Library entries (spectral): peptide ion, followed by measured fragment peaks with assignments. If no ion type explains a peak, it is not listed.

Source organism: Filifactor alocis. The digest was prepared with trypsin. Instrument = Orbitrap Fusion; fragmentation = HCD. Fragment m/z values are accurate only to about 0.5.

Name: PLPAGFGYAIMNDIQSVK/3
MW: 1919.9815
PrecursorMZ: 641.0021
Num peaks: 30
146.88 82 y1+
183.11 150 a2+
211.13 64 b2+
229.06 45 y2-NH3+
246.09 83 y2+
333.07 137 y3+
345.17 62 y6++
361.11 78 b4-H2O+
379.25 64 b4+
436.19 45 b5+
461.34 87 y4+
467.95 87 y8++
565.19 52 b6-H2O+
574.24 191 y5+
583.19 91 b6+
689.29 187 y6+
690.36 85 y6+ M+1
803.29 999 y7+ or b8+
856.07 70 y16++
874.37 516 b9+
875.36 122 b9+ M+1
917.31 49 y8-NH3+
934.38 741 y8+
935.34 249 y8+ M+1
987.43 187 b10+
988.47 57 b10+ M+1
1047.49 198 y9+
1048.35 107 y9+ M+1
1338.60 43 y12+
1347.53 45 b13+
Estimated confidence: 99%

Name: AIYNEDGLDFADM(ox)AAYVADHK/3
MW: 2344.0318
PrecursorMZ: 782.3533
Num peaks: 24
157.09 999 a2+
185.05 639 b2+
284.24 479 y2+
470.28 526 y4+
569.09 662 y10++ or y5+
574.26 196 b5-NH3+
714.34 204 y6-H2O+
732.28 665 y6+
733.34 216 y6+ M+1
735.14 303 y13++
803.39 530 y7+
804.34 251 y7+ M+1
820.74 351 y15++
874.39 371 y8+
875.58 206 y8+ M+1
877.87 419 y16++
942.28 203 y17++
999.65 670 y18++
1021.40 305 y9+
1072.12 248 y19-H2O++
1081.01 287 y19++
1136.44 322 y10+
1207.49 492 y11+
1208.46 303 y11+ M+1
Estimated confidence: 99%